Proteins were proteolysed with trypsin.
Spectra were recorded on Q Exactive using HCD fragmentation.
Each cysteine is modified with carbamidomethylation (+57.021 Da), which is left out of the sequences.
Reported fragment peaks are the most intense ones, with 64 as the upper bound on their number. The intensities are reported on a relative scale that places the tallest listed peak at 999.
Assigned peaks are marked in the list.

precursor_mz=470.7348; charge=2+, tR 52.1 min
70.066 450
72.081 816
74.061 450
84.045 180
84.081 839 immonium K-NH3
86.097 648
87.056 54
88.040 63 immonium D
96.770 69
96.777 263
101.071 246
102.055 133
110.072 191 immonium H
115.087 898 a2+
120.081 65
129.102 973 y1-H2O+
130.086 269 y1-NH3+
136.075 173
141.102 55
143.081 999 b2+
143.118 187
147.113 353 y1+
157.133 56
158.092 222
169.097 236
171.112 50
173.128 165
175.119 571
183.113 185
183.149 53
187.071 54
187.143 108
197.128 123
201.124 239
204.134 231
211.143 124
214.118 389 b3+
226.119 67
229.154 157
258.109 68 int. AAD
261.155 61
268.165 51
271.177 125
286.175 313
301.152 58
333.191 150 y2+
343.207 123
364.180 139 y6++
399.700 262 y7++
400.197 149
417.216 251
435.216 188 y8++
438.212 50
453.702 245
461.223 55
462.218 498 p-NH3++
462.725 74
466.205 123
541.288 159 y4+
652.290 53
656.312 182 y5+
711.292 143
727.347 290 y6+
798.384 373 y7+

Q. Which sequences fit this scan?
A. AAAADAHWK [confident]

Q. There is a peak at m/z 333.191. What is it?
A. m/z 333.191, ion y2+, the last 2 residues (WK), charge 1+.

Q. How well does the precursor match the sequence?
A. Calculated m/z: 470.7354; error: -1.3 ppm.